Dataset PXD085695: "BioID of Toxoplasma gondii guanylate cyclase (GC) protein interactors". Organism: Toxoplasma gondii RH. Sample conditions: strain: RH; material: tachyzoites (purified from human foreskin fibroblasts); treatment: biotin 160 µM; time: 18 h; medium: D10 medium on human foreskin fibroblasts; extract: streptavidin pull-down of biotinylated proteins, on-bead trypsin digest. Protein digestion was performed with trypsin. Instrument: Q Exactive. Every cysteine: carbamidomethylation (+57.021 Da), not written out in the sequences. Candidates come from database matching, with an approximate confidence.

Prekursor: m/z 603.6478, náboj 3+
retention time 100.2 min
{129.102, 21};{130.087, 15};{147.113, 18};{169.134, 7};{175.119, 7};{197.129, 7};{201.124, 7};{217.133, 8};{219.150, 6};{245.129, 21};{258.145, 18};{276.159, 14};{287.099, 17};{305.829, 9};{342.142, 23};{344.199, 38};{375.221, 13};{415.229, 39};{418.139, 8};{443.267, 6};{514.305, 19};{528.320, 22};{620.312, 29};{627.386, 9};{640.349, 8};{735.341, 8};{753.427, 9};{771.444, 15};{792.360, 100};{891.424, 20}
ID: VPFVAISGFVGDNMVEK - 98%
PTMs: none
Chemical formula: C83H129N19O24S
Calculated mass: 1807.9179 Da
Precursor mass error: +2.1 ppm
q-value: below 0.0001
From protein: Elongation factor 1-alpha (BN1205_013060, A0A0F7US18)
Location: 186-202
Peak assignments:
129.102,y(1)-H2O
130.087,y(1)-NH3
147.113,y(1)
169.134,a(2)
197.129,b(2)
201.124,internal IS
217.133,internal PF-CO
245.129,internal PF
258.145,y(2)-H2O
276.159,y(2)
287.099,internal GDN
344.199,b(3)
375.221,y(3)
418.139,internal GDNM
443.267,b(4)
514.305,b(5)
528.320,internal PFVAI
620.312,y(5)
627.386,b(6)
735.341,y(6)
753.427,b(8)-H2O
771.444,b(8)
792.360,y(7)
891.424,y(8)